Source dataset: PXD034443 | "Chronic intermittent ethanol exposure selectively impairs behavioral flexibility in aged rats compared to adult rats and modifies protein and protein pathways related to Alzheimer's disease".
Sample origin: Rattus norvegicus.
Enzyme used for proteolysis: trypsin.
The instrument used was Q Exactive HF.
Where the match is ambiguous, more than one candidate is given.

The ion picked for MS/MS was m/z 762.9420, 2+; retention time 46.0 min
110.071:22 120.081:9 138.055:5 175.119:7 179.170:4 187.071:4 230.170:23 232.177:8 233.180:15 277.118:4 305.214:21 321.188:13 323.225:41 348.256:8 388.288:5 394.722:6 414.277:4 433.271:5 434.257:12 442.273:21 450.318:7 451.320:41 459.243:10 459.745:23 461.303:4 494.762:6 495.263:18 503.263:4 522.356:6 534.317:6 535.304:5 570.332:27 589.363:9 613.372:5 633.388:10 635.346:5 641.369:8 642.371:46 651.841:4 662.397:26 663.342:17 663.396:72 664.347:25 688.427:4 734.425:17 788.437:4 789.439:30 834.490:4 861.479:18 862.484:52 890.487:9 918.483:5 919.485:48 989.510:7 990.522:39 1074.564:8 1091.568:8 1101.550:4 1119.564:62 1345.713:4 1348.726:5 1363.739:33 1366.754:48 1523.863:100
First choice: [TMTpro]-ETEVVPDK[TMTpro], probability 0.80
Fragment matches: 663.396 = y(3); 862.484 = b(5); 451.320 = y(1); 664.347 = b(3); 305.214 = intact tag; 434.257 = b(1); 1074.564 = b(7); 535.304 = b(2); 834.490 = a(5)